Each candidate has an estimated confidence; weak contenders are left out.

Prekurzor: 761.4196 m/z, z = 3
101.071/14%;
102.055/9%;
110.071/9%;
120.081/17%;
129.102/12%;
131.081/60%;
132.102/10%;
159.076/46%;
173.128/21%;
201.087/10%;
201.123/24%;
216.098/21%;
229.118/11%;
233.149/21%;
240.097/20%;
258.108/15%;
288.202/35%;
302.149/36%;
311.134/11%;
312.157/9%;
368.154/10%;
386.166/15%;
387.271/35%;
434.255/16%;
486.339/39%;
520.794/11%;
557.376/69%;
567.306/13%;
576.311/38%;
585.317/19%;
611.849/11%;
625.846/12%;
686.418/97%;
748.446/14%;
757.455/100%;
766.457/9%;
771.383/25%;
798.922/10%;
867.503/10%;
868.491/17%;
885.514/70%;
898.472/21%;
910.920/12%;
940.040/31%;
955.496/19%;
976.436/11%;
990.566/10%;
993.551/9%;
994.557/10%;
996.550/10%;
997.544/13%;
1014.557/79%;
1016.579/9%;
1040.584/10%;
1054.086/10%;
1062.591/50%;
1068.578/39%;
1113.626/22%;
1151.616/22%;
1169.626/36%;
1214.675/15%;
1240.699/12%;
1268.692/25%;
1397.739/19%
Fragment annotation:
- 132.102: y1+
- 288.202: y2+
- 387.271: y3+
- 486.339: y4+
- 557.376: y5+
- 686.418: y6+
- 757.455: y7+
- 885.514: y8+
- 1014.557: y9+
- 1113.626: y10+
- 1214.675: y11+
- 940.040: y17++
- 990.566: y18++
- 1062.591: y20++
- 159.076: b2+
- 216.098: b3+
- 898.472: b9+
- 955.496: b10+
- 1068.578: b11+
- 1169.626: b12+
- 585.317: b12++
- 1268.692: b13+
- 1397.739: b14+
- 798.922: b16++
- 867.503: y8-H2O+
- 868.491: y8-NH3+
- 434.255: y8-H2O++
- 996.550: y9-H2O+
- 1054.086: y20-NH3++
- 386.166: b5-H2O+
- 1151.616: b12-H2O+
- 576.311: b12-H2O++
- 625.846: b13-H2O++
- 131.081: a2+
- 1040.584: a11+
- 1240.699: a13+
- 173.128: internal-TV-CO
- 201.087: internal-AE
- 201.123: internal-TV
- 229.118: internal-VE
- 240.097: internal-EQ-H2O
- 258.108: internal-EQ
- 101.071: Imm-Q
- 102.055: Imm-E
Suggested sequence: SAGSTPRIQGLTVEQAEAVVRL [99%]
PTMs: none | Molecular formula: C97H168N30O33 | Calculated mass: 2281.2390 Da | Precursor error: -0.9 ppm | Share of listed intensity explained: 82% | Bond coverage: 17 of 21 | Measured neutral mass: 2281.237 Da

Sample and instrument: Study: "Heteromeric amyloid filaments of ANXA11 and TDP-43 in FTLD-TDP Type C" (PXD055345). The biological material was derived from Homo sapiens. Proteins were proteolysed with chymotrypsin. MS/MS on Q Exactive Plus, fragmentation by HCD.